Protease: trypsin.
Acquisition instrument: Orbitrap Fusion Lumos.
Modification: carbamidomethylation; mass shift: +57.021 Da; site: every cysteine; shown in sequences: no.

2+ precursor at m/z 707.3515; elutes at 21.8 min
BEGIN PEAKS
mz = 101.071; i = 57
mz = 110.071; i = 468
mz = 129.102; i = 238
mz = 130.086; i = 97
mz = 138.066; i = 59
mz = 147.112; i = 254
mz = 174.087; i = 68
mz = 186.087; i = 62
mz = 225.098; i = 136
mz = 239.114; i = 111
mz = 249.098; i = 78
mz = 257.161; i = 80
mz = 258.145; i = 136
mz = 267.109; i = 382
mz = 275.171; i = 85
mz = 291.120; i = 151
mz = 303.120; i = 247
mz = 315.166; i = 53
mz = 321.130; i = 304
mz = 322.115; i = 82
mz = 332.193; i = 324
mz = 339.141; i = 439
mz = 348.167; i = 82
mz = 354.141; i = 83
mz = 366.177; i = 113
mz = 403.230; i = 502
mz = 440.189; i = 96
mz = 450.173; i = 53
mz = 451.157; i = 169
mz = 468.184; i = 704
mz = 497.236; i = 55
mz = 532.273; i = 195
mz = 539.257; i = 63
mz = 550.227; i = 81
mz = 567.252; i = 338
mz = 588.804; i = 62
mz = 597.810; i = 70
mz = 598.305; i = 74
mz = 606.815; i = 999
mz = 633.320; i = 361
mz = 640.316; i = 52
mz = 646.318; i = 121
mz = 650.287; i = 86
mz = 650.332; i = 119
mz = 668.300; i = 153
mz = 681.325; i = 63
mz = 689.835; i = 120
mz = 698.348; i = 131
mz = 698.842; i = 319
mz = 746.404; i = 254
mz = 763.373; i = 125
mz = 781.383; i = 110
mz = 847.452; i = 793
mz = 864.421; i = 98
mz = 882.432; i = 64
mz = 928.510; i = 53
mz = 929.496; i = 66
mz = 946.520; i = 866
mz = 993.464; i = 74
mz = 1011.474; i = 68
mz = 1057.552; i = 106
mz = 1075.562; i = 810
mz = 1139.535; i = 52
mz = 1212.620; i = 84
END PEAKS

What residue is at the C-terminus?
Lysine, K.

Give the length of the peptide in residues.
13 amino acid residues.

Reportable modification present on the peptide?
No.

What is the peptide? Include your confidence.
NSHEVTLTEAGQK
Chance of being right: 0.99

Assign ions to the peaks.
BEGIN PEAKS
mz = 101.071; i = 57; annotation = immonium Q
mz = 110.071; i = 468; annotation = immonium H
mz = 129.102; i = 238; annotation = y1-H2O
mz = 130.086; i = 97; annotation = y1-NH3
mz = 138.066; i = 59; annotation = ?
mz = 147.112; i = 254; annotation = y1
mz = 174.087; i = 68; annotation = a2
mz = 186.087; i = 62; annotation = internal-GQ
mz = 225.098; i = 136; annotation = internal-SH
mz = 239.114; i = 111; annotation = internal-HE-CO
mz = 249.098; i = 78; annotation = internal-HE-H2O
mz = 257.161; i = 80; annotation = y2-H2O
mz = 258.145; i = 136; annotation = y2-NH3
mz = 267.109; i = 382; annotation = internal-HE
mz = 275.171; i = 85; annotation = y2
mz = 291.120; i = 151; annotation = ?
mz = 303.120; i = 247; annotation = ?
mz = 315.166; i = 53; annotation = y3-NH3
mz = 321.130; i = 304; annotation = b3-H2O
mz = 322.115; i = 82; annotation = b3-NH3
mz = 332.193; i = 324; annotation = y3
mz = 339.141; i = 439; annotation = b3
mz = 348.167; i = 82; annotation = internal-HEV-H2O
mz = 354.141; i = 83; annotation = internal-SHE
mz = 366.177; i = 113; annotation = internal-HEV
mz = 403.230; i = 502; annotation = y4
mz = 440.189; i = 96; annotation = a4
mz = 450.173; i = 53; annotation = b4-H2O
mz = 451.157; i = 169; annotation = b4-NH3
mz = 468.184; i = 704; annotation = b4
mz = 497.236; i = 55; annotation = b9-H2O++
mz = 532.273; i = 195; annotation = y5
mz = 539.257; i = 63; annotation = a5
mz = 550.227; i = 81; annotation = b5-NH3
mz = 567.252; i = 338; annotation = b5
mz = 588.804; i = 62; annotation = ?
mz = 597.810; i = 70; annotation = y11-H2O++
mz = 598.305; i = 74; annotation = y11-NH3++
mz = 606.815; i = 999; annotation = y11++
mz = 633.320; i = 361; annotation = y6
mz = 640.316; i = 52; annotation = ?
mz = 646.318; i = 121; annotation = ?
mz = 650.287; i = 86; annotation = b6-H2O
mz = 650.332; i = 119; annotation = y12++
mz = 668.300; i = 153; annotation = b6
mz = 681.325; i = 63; annotation = ?
mz = 689.835; i = 120; annotation = ?
mz = 698.348; i = 131; annotation = precursor-H2O++
mz = 698.842; i = 319; annotation = precursor-NH3++
mz = 746.404; i = 254; annotation = y7
mz = 763.373; i = 125; annotation = b7-H2O
mz = 781.383; i = 110; annotation = b7
mz = 847.452; i = 793; annotation = y8
mz = 864.421; i = 98; annotation = b8-H2O
mz = 882.432; i = 64; annotation = b8
mz = 928.510; i = 53; annotation = y9-H2O
mz = 929.496; i = 66; annotation = y9-NH3
mz = 946.520; i = 866; annotation = y9
mz = 993.464; i = 74; annotation = b9-H2O
mz = 1011.474; i = 68; annotation = b9
mz = 1057.552; i = 106; annotation = y10-H2O
mz = 1075.562; i = 810; annotation = y10
mz = 1139.535; i = 52; annotation = b11
mz = 1212.620; i = 84; annotation = y11
END PEAKS

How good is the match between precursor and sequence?
Calculated m/z: 707.3521; error: -0.8 ppm.

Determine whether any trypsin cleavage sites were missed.
None were missed.

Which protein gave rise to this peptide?
LysR family transcriptional regulator (CLI71_04070, A0A2A6EG94), residues 51 to 63; the same sequence is also encoded elsewhere (other genes: 8).

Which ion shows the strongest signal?
m/z 606.815 is due to y11++, that is, the last 11 residues (HEVTLTEAGQK), charge 2+.